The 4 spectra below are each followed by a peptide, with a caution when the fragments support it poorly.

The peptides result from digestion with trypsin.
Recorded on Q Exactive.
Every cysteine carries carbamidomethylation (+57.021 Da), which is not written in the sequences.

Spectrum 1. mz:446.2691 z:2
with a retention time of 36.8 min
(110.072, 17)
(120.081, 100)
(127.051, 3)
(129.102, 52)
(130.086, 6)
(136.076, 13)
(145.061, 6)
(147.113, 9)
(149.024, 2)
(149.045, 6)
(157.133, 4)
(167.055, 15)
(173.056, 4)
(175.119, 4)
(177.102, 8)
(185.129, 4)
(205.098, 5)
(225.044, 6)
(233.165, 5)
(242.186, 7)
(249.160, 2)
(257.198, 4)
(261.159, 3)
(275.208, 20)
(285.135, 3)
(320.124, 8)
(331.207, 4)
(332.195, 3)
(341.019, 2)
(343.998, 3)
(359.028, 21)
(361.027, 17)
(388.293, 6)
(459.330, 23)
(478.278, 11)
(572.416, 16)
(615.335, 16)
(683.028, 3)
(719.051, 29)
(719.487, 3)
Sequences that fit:
* DGFLAIKK (99%)
Modified residues: none; Chemical formula: C42H70N10O11; Calculated monoisotopic mass: 890.5226 Da; Intensity explained: 63%; Observed mass: 890.524 Da; Stretches of unproven order: D1-G2
Identified fragments: {"immonium F": 120.081, "y1-H2O": 129.102, "y1-NH3": 130.086, "a2": 145.061, "y1": 147.113, "internal LA-CO": 157.133, "b2": 173.056, "internal GF-CO": 177.102, "internal LA": 185.129, "internal GF": 205.098, "internal FL-CO": 233.165, "internal IK": 242.186, "y2-H2O": 257.198, "internal FL": 261.159, "y2": 275.208, "b3": 320.124, "internal FLA": 332.195, "y3": 388.293, "y4": 459.330, "y5": 572.416, "y6": 719.487}

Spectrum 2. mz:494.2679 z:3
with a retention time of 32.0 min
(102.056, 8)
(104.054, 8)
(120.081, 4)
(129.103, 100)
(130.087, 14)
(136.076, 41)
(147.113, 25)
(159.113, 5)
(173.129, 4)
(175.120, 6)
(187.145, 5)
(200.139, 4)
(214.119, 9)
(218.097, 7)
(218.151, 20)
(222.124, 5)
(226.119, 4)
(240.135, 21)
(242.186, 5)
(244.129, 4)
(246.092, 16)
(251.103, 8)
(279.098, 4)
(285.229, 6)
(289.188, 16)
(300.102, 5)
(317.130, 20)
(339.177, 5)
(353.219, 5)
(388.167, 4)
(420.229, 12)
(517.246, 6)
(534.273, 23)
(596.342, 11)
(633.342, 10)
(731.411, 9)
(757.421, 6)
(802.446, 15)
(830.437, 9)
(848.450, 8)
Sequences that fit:
* EKIKDYAVNMAAK (99%)
Modified residues: none; Chemical formula: C65H109N17O20S; Calculated monoisotopic mass: 1479.7755 Da; Intensity explained: 84%; Observed mass: 1479.782 Da; Stretches of unproven order: E1-A7
Identified fragments: {"a1": 102.056, "immonium M": 104.054, "y1-H2O": 129.103, "y1-NH3": 130.087, "immonium Y": 136.076, "y1": 147.113, "y2-H2O": 200.139, "internal VN": 214.119, "internal NM-CO": 218.097, "y2": 218.151, "b2-H2O": 240.135, "internal KI": 242.186, "internal KD": 244.129, "internal NM": 246.092, "internal DY-CO": 251.103, "internal DY": 279.098, "y3": 289.188, "internal NMA": 317.130, "b3-H2O": 353.219, "internal NMAA": 388.167, "y4": 420.229, "y5-NH3": 517.246, "y5": 534.273, "b5-H2O": 596.342, "y6": 633.342, "b7-H2O": 830.437, "b7": 848.450}

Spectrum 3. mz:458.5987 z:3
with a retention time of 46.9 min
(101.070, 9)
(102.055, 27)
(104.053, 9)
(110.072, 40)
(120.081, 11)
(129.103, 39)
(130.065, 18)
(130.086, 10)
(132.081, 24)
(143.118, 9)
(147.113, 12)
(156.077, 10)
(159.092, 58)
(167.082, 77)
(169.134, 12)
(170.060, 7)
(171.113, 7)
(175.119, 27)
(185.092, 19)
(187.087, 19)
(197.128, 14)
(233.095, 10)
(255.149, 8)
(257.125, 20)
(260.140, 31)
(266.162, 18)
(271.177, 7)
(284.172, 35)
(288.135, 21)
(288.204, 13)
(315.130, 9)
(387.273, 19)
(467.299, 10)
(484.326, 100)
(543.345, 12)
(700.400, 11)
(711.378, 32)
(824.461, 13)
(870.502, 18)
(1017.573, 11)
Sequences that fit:
* IDKFGLSEPVIR (75%)
* IDKFGLTDPVIR (25%)
More than one peptide fits the precursor and some of the fragments.
Observed mass: 1372.774 Da
Identified fragments, taking the likeliest candidate: {"immonium E": 102.055, "immonium F": 120.081, "y1": 175.119, "y2-NH3": 271.177, "y2": 288.204, "y3": 387.273, "y4-NH3": 467.299, "y4": 484.326, "y6": 700.400, "y8": 870.502, "y9": 1017.573}

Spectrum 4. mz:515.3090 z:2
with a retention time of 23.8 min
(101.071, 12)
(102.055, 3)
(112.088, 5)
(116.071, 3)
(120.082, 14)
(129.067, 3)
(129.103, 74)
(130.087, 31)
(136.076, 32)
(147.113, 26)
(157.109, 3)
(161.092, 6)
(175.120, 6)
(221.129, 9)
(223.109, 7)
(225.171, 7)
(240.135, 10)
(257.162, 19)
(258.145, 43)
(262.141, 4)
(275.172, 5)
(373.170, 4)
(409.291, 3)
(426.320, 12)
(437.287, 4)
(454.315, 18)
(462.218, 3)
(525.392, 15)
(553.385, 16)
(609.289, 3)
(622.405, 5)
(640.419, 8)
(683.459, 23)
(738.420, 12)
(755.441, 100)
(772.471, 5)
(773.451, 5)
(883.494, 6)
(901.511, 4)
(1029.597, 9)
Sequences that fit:
* RLAIVSDQK (99%)
Modified residues: none; Chemical formula: C44H80N14O14; Calculated monoisotopic mass: 1028.5978 Da; Intensity explained: 72%; Observed mass: 1028.603 Da; Stretches of unproven order: R1-I4
Identified fragments: {"immonium Q": 101.071, "immonium R-NH3": 112.088, "y1-H2O": 129.103, "y1-NH3": 130.087, "y1": 147.113, "y2-H2O": 257.162, "y2-NH3": 258.145, "y2": 275.172, "y3-NH3": 373.170, "a4": 426.320, "b4-NH3": 437.287, "b4": 454.315, "a5": 525.392, "b5": 553.385, "b6-H2O": 622.405, "b6": 640.419, "b7-NH3": 738.420, "b7": 755.441, "b8": 883.494}